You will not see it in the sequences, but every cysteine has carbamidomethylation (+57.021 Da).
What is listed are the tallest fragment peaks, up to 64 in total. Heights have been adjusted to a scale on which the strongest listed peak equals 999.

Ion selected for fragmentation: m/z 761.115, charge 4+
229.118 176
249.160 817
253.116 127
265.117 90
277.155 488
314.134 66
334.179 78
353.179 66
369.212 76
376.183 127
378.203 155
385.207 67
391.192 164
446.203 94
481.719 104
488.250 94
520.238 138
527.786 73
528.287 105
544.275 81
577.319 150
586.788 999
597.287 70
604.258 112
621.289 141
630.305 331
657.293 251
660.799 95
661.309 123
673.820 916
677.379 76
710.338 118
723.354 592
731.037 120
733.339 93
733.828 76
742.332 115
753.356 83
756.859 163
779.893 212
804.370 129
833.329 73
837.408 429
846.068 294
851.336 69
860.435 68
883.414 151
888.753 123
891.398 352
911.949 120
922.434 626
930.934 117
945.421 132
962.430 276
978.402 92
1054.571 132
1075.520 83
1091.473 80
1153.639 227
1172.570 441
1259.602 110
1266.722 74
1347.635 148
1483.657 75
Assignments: 391.192 (y3); 520.238 (y4); 657.293 (y5); 804.370 (y6); 891.398 (y7); 446.203 (y7^2+); 962.430 (y8); 481.719 (y8^2+); 1075.520 (y9); 1172.570 (y10); 586.788 (y10^2+); 1259.602 (y11); 630.305 (y11^2+); 673.820 (y12^2+); 723.354 (y13^2+); 779.893 (y14^2+); 837.408 (y15^2+); 731.037 (y19^3+); 846.068 (y22^3+); 888.753 (y23^3+); 922.434 (y24^3+); 277.155 (b2); 378.203 (b3); 621.289 (b5); 851.336 (b7); 1483.657 (b12); 742.332 (b12^2+); 945.421 (y8-NH3); 488.250 (b4-H2O); 604.258 (b5-NH3); 833.329 (b7-H2O); 733.339 (b12-H2O^2+); 733.828 (b12-NH3^2+); 883.414 (b15-NH3^2+); 249.160 (a2); 756.859 (precursor-NH3^4+); 229.118 (DI internal); 265.117 (YT internal); 369.212 (SPLA internal); 385.207 (SSPL internal)
Best candidate: LYTQDDDEKLFDIVSSPLASFHESER - 0.99
Chemical formula: C134H201N33O48
Cleavages seen: 18 of 25

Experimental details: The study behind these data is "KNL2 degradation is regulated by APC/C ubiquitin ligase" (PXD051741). organism=Arabidopsis thaliana. The study asks how the kinetochore protein KNL2 is degraded in Arabidopsis and tests the role of the APC/C ubiquitin ligase. Tagged KNL2 was affinity-purified from Arabidopsis suspension cells, and the co-purified proteins were identified by gel-based LC-MS/MS to find interaction partners, including ubiquitin-pathway proteins. Recorded for this sample: extract: IgG bead affinity purification, in-gel tryptic digest. The sample was digested using trypsin. Data were collected on maXis.